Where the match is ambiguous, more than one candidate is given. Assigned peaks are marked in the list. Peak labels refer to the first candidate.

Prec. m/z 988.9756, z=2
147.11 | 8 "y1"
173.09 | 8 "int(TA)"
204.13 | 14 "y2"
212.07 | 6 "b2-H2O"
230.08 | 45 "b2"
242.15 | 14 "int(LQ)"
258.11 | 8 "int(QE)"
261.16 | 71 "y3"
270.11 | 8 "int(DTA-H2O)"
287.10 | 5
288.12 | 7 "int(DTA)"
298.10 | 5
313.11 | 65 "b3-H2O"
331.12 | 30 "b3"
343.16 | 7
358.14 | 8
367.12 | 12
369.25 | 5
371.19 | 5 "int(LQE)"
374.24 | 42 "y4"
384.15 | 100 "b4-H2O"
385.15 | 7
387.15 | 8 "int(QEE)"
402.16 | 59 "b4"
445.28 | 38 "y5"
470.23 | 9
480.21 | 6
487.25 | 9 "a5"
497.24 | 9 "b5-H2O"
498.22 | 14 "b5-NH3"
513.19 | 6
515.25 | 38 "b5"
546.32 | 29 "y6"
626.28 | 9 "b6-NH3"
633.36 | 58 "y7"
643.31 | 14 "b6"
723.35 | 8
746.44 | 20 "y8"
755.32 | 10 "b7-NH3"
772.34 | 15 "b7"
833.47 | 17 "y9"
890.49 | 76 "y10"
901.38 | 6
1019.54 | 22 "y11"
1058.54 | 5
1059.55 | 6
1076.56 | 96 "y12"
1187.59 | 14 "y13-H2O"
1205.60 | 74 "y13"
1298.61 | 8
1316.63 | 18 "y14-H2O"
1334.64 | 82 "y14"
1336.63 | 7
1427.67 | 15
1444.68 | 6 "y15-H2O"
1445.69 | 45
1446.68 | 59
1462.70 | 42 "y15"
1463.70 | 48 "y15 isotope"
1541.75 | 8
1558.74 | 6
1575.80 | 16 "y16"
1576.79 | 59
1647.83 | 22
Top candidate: NDTALQEEGEGSLSTALGGK (99%)
Chemical formula: C80H133N23O35; Matched intensity: 80%; Cleavages seen: 18 of 19; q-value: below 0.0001; Organism: Sordaria macrospora; Neutral mass: 1975.937 Da; Order taken from the database: N1-D2

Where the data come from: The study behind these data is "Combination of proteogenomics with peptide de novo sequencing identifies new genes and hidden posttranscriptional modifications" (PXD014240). Biological source: Sordaria macrospora. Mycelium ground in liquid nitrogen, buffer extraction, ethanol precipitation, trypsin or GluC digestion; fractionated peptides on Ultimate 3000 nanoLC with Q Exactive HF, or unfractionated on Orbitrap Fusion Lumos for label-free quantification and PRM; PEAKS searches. Sample conditions: strain: R19027 (wild type); genotype: wild type; genome: PRJNA391581; material: mycelium; time: 7 days; medium: BMM liquid medium; method: trypsin digestion, pH 8. Digest: trypsin.